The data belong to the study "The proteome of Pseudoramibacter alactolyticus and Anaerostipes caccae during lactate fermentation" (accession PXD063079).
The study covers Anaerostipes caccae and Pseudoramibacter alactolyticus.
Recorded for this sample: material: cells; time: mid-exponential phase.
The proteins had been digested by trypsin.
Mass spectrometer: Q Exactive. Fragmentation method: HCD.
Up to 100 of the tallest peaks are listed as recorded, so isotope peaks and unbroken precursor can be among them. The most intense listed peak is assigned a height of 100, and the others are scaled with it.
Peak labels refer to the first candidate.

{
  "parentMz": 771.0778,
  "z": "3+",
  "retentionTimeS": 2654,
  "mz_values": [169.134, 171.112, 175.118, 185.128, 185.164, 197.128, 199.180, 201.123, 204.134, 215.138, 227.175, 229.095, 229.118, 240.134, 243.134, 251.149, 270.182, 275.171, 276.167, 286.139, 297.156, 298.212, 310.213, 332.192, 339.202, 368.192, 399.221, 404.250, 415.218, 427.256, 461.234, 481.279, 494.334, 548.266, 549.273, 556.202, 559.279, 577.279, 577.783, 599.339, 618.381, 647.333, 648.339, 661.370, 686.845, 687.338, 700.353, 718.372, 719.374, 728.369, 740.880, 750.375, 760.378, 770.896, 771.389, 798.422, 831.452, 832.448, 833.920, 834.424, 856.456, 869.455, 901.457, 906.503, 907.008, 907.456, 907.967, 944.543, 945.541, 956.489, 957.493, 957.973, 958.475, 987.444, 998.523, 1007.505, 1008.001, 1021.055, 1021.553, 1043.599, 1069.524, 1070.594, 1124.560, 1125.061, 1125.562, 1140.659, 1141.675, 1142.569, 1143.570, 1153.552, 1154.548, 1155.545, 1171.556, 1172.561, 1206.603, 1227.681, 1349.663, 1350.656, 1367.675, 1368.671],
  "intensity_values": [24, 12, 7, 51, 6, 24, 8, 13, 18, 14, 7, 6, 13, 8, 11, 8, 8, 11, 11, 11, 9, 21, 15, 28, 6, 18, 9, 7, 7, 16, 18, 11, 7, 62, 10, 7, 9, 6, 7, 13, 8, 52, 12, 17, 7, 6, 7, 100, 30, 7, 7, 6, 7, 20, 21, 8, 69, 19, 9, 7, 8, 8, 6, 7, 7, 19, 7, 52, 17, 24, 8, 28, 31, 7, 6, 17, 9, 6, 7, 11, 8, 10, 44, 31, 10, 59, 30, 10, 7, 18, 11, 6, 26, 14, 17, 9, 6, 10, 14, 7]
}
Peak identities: 169.13: internal PV-CO, 171.11: internal AV, 185.13: b2, 197.13: internal PV, 199.18: internal IL-CO, 204.13: y2, 215.14: internal LE-CO, 227.18: internal IL, 243.13: internal LE, 275.17: y3, 298.21: b3, 310.21: internal PVI, 332.19: y4, 415.22: internal LETA, 427.26: b4, 461.23: y5, 494.33: internal PVILA, 548.27: y6, 549.27: y6 isotope, 599.34: b6, 647.33: y7, 648.34: y7 isotope, 718.37: y8, 719.37: y8 isotope, 831.45: y9, 832.45: y9 isotope, 944.54: y10, 945.54: y10 isotope, 1007.51: y20(2+), 1008.00: y20(2+) isotope, 1043.60: y11, 1140.66: y12, 1153.55: b11-H2O, 1154.55: b11-H2O isotope, 1155.55: b11-H2O 2nd isotope, 1171.56: b11, 1172.56: b11 isotope, 1227.68: y13, 1349.66: b13-H2O, 1350.66: b13-NH3, 1367.68: b13, 1368.67: b13 isotope
Interpretation: AILETAQENNSPVILAVSEGAGK, probability 99%
Mods: none
Chemical formula: C99H167N27O36
Calculated mass: 2310.2067 Da
Precursor mass error: +2.1 ppm
Backbone bonds with an ion: 16 of 22
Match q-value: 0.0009
Organism: Pseudoramibacter alactolyticus
Observed mass: 2310.212 Da